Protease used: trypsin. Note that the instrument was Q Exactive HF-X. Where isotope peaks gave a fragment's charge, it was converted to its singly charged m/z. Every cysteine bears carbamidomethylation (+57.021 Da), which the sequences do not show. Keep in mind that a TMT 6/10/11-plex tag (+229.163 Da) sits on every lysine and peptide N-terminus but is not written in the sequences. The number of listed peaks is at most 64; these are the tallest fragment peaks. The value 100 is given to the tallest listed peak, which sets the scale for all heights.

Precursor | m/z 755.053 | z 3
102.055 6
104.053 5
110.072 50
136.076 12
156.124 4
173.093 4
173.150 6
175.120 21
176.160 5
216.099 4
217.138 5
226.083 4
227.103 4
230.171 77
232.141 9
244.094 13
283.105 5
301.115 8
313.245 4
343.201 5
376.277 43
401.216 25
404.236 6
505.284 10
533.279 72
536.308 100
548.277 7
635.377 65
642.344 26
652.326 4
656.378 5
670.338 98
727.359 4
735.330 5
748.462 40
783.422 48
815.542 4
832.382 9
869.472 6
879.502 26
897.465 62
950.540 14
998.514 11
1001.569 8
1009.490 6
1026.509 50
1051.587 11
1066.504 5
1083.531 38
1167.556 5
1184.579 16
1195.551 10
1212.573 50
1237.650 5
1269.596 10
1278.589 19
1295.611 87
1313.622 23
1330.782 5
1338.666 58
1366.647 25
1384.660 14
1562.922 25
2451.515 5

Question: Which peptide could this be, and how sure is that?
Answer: SSEHINEGETAMLVCK, probability 0.99

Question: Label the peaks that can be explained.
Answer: 102.055 imm. E | 104.053 imm. M | 110.072 imm. H | 173.093 internal-TA | 216.099 internal-NE-CO | 226.083 internal-NE-H2O | 230.171 intact tag | 244.094 internal-NE | 283.105 internal-NEG-H2O | 301.115 internal-NEG | 376.277 y1 | 404.236 b2 | 505.284 a3 | 533.279 b3 | 536.308 y2 | 635.377 y3 | 642.344 a4 | 652.326 b4-H2O | 670.338 b4 | 748.462 y4 | 783.422 b5 | 869.472 a6 | 879.502 y5 | 897.465 b6 | 950.540 y6 | 998.514 a7 | 1009.490 b7-NH3 | 1026.509 b7 | 1051.587 y7 | 1066.504 b8-NH3 | 1083.531 b8 | 1184.579 a9 | 1195.551 b9-NH3 | 1212.573 b9 | 1237.650 y9 | 1295.611 b10-H2O | 1313.622 b10 | 1366.647 b11-H2O | 1384.660 b11

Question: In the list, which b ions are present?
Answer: b2, b3, b4, b5, b6, b7, b8, b9, b10 and b11.